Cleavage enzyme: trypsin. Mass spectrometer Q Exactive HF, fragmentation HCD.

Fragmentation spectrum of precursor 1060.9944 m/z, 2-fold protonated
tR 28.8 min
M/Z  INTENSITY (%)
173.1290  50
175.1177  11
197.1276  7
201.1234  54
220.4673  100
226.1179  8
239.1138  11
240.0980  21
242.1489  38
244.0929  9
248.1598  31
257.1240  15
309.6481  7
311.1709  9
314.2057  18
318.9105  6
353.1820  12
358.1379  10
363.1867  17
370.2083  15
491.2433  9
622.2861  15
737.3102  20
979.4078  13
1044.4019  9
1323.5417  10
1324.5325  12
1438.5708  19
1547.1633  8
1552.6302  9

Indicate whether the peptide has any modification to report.
No, none.

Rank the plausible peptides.
SILQQLDTNENQDMQDTK
Confidence: 99%

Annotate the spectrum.
y2 = 248.1598, y3 = 363.1867, y4 = 491.2433, y5 = 622.2861, y6 = 737.3102, y8 = 979.4078, y11 = 1323.5417, y12 = 1438.5708, b2 = 201.1234, b3 = 314.2057, a2 = 173.1290, internal LQ = 242.1489, internal NE = 244.0929, internal QQ = 257.1240, internal LQQ = 370.2083